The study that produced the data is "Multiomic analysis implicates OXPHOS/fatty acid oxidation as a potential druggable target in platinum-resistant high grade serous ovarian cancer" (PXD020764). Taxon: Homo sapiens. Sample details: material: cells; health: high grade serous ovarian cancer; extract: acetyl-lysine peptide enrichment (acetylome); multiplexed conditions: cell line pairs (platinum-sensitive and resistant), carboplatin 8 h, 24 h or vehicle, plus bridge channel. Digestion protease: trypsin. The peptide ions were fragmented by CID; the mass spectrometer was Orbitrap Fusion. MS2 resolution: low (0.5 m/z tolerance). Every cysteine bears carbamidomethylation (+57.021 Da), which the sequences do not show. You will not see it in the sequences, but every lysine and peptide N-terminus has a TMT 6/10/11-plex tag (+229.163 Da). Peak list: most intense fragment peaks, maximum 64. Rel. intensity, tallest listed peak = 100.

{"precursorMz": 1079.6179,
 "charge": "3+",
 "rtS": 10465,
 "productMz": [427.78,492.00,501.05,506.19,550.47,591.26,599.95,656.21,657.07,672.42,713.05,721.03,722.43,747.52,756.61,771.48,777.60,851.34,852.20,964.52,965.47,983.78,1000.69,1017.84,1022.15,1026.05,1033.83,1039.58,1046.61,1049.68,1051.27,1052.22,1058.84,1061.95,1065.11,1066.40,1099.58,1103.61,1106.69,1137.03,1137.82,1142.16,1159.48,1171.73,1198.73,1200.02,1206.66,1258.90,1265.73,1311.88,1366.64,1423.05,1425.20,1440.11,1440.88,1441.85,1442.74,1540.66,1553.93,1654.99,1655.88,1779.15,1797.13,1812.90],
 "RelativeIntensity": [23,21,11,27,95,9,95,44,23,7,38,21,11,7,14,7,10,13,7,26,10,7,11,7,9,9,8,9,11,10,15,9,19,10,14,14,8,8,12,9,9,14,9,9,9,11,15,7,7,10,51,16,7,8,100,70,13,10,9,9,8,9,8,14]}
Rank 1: YLPPATQVVLISATLPHEILEMTNK, 0.99
PTMs: only the fixed ones | Molecular formula: C143[13C]8H248N32[15N]2O41S | Calculated monoisotopic mass: 3235.8296 Da | Intensity explained: 64% | Backbone bonds with an ion: 17 of 24 | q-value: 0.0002 | Organism: Homo sapiens
Interpreted peaks:
m/z 506.19: b2
m/z 550.47: b8++
m/z 591.26: y3
m/z 599.95: b9++
m/z 713.05: b11++
m/z 721.03: y10++
m/z 722.43: y4
m/z 747.52: b12-H2O++
m/z 756.61: b12++
m/z 771.48: b5
m/z 777.60: y11++
m/z 851.34: y5
m/z 852.20: y5 13C
m/z 964.52: y6
m/z 965.47: y6 13C
m/z 1000.69: b7
m/z 1099.58: b8
m/z 1137.03: b19++
m/z 1198.73: b9
m/z 1206.66: y8
m/z 1311.88: b10
m/z 1366.64: y23++
m/z 1423.05: y24++
m/z 1440.88: y10
m/z 1441.85: y10 13C
m/z 1553.93: y11
m/z 1654.99: y12
m/z 1655.88: y12 13C
m/z 1797.13: b15
m/z 1812.90: y14